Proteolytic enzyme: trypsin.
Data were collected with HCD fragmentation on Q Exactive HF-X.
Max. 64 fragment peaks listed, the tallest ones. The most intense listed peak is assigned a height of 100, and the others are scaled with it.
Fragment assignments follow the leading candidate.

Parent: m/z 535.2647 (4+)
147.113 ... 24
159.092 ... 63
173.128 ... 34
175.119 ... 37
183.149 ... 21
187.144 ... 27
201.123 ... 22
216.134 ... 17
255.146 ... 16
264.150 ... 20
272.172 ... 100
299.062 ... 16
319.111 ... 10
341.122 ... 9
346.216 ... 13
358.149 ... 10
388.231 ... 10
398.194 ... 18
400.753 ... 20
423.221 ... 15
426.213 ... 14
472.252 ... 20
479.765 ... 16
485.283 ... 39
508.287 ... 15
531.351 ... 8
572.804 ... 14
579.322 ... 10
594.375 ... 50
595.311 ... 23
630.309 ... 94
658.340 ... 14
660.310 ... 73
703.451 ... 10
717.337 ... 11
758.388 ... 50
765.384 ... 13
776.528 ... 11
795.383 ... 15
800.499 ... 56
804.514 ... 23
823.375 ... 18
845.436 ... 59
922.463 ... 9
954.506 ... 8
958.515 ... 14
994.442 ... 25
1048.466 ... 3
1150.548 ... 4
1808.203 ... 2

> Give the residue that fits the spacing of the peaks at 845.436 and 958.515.
The step is 113.079; leucine or isoleucine (L/I) has residue mass 113.084 and matches it.

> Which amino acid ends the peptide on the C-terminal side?
Lysine, i.e. K.

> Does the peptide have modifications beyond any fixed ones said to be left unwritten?
No, nothing to report.

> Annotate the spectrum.
630.309 [y5] | 660.310 [b6] | 159.092 [W immonium] | 845.436 [y7] | 173.128 [a2] | 994.442 [b9] | 147.113 [y1] | 201.123 [b2] | 472.252 [b4] | 823.375 [b7] | 216.134 [int(SK)] | 479.765 [y8^2] | 423.221 [y7^2] | 795.383 [a7] | 958.515 [y8] | 658.340 [y11^2] | 572.804 [y9^2] | 358.149 [int(GNW)]

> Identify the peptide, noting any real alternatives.
SLRDMGYGNWISKPQEEK - very high, 99%

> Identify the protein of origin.
Double-stranded RNA-specific adenosine deaminase (Adar, Q99MU3), residues 1151 to 1168.

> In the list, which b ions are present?
b2, b4, b6, b7 and b9.

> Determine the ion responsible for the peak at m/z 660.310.
The peak at m/z 660.310 is assigned to b6, which represents the first 6 residues (SLRDMG), charge 1+.